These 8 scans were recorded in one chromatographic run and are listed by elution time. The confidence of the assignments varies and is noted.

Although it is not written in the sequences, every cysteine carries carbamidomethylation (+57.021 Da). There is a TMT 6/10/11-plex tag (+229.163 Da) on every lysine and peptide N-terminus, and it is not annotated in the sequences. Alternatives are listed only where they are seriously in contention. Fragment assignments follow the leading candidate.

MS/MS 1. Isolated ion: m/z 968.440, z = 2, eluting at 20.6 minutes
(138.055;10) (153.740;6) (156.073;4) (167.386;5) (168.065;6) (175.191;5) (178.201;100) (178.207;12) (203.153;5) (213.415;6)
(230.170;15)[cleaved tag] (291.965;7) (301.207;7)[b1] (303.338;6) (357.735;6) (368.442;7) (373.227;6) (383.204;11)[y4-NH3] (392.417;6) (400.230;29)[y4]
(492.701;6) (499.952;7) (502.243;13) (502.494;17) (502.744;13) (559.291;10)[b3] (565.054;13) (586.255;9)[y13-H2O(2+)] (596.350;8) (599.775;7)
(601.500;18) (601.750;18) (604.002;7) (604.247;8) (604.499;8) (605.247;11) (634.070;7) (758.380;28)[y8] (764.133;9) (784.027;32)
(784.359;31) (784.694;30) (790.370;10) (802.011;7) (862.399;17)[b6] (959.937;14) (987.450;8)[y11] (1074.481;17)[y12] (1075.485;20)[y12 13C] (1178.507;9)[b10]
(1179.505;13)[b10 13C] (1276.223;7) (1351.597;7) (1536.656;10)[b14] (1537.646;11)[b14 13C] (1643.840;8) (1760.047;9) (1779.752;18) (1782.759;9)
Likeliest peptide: AEETSDSGGDATGEPGAR
Confidence: 90%
Other candidates: none close
Mods: only the fixed ones
Molecular formula: C73[13C]4H123N22[15N]O35
Intensity explained: 28%
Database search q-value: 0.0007

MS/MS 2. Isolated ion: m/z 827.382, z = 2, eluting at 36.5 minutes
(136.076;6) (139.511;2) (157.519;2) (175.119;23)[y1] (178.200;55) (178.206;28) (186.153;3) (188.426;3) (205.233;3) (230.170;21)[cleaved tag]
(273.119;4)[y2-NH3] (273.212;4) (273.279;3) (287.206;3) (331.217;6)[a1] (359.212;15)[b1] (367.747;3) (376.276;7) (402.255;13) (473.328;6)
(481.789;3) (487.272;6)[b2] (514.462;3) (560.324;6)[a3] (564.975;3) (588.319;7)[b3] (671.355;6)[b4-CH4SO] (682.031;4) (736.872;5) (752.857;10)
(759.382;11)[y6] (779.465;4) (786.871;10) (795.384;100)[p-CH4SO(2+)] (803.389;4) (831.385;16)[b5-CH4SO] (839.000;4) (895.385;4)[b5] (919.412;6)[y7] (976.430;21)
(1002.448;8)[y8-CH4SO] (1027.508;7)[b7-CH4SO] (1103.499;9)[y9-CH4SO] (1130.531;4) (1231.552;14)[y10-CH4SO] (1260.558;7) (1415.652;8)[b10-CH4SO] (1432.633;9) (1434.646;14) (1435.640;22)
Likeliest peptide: EQTM(+15.99)CPVCLDR
Confidence: 80%
Other candidates: none close

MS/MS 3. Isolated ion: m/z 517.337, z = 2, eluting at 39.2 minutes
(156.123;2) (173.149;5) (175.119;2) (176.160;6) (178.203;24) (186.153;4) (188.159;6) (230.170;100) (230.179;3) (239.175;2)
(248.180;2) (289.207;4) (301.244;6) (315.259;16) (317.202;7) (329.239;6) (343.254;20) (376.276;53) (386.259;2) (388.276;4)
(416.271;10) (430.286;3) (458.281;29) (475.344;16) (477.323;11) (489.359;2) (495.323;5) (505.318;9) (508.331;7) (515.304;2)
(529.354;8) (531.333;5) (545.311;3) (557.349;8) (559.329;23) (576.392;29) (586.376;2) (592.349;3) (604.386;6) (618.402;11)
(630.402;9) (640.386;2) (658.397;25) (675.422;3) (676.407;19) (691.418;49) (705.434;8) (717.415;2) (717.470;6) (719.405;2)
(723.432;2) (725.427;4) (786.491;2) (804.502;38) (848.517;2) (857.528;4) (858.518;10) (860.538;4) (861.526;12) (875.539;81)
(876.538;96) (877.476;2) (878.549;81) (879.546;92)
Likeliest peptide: not identified

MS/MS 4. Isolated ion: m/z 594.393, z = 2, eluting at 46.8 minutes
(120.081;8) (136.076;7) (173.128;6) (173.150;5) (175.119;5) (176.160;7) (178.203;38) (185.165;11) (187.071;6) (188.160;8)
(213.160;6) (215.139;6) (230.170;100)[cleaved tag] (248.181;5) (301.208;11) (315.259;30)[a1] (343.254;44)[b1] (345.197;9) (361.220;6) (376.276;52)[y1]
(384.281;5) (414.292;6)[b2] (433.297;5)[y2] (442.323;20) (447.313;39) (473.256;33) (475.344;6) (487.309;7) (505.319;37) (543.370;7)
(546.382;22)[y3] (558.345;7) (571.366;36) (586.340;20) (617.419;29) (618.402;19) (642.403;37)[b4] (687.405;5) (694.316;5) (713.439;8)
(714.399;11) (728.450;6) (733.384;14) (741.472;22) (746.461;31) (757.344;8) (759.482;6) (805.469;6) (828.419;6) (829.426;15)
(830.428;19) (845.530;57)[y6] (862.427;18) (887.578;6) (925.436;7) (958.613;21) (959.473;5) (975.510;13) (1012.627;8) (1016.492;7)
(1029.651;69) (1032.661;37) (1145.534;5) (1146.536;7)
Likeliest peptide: LADLLGK
Confidence: 50%
Other candidates: LGLELGK [5%]
More than one peptide fits the precursor and some of the fragments.

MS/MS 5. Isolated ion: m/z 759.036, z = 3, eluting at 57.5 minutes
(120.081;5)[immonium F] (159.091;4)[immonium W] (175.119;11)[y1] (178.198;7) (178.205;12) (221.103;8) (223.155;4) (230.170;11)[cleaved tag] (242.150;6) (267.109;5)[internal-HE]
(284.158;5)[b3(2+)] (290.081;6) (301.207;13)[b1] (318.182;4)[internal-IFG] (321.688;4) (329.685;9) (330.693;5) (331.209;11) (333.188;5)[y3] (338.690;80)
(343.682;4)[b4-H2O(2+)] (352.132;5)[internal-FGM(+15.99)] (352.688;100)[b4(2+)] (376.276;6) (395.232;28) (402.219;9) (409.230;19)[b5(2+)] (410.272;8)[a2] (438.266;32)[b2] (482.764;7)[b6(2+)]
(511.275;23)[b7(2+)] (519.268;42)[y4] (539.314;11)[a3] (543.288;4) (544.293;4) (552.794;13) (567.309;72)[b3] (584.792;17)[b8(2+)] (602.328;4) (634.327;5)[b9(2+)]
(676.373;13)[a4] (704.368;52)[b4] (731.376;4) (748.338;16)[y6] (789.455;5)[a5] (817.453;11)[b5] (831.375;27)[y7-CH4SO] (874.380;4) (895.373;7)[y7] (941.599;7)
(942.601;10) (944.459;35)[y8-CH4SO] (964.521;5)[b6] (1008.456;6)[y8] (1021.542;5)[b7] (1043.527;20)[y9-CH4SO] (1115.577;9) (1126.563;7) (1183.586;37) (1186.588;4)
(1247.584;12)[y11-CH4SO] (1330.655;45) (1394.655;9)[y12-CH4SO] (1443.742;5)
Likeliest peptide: AHEHIFGM(+15.99)VLM(+15.99)NDWSAR
Confidence: 99%
Other candidates: none close
Mods: oxidation on M8 and oxidation on M11
Molecular formula: C97[13C]4H152N27[15N]O28S2
Intensity explained: 64%
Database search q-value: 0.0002

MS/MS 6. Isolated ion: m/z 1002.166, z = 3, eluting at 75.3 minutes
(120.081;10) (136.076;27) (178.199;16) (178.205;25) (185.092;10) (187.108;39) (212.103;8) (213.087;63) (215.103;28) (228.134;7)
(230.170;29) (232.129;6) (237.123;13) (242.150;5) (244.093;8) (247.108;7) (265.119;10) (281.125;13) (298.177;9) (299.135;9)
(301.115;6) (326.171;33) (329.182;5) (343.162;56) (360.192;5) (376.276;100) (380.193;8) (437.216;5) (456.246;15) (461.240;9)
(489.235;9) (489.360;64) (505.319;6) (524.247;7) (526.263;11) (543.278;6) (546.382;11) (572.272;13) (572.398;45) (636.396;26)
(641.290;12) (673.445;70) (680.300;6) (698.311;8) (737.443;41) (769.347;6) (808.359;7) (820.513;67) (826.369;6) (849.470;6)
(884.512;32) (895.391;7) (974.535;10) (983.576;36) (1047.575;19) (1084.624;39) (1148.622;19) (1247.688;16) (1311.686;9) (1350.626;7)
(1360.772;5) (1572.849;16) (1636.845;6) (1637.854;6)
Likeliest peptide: unidentified

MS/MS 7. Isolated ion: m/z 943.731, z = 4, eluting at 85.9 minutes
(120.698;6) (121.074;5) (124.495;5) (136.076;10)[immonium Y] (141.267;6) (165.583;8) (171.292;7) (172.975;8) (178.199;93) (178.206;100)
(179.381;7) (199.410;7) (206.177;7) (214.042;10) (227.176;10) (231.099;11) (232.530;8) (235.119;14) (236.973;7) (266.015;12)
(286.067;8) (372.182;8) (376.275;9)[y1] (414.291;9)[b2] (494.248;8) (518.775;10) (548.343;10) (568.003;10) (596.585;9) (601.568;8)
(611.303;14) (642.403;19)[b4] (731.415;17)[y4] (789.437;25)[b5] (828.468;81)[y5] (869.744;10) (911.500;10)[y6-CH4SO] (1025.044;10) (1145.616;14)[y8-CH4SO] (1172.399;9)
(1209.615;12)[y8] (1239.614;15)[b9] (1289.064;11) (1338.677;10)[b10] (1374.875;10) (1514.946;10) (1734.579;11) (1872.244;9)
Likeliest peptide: AIIDM(+15.99)YTEGVADLEIMILYYPHM(+15.99)PPEEK
Confidence: 85%
Other candidates: none close
Mods: oxidation on M5 and oxidation on M23
Molecular formula: C166[13C]8H269N33[15N]2O51S3
Intensity explained: 32%

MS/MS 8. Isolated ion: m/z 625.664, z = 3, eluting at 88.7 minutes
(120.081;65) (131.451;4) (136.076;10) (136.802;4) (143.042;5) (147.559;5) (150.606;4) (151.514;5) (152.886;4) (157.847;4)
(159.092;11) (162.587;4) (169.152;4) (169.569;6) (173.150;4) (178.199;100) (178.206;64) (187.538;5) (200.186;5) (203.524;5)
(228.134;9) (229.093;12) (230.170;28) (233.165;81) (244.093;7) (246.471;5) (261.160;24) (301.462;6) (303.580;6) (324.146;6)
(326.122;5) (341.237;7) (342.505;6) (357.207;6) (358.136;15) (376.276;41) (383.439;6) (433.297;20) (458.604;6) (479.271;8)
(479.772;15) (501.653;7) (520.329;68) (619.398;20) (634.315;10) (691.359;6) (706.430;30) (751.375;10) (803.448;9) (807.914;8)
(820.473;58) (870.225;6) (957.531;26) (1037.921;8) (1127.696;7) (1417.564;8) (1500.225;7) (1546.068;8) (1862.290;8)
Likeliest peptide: not identified

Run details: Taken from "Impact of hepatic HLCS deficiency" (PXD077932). The sample comes from Mus musculus. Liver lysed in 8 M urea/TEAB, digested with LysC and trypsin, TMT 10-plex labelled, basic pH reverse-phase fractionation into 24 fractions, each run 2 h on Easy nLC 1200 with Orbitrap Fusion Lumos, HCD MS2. Conditions of this sample: run type: fraction series; material: liver; genotype: Hlcs floxed; time: 24 h fasted; tmt mix: eGFP-injected control and iCre-injected Hlcs liver knockout; fraction: 6. Protease used: trypsin. The instrument in this experiment was Orbitrap Fusion Lumos; ions were fragmented by HCD.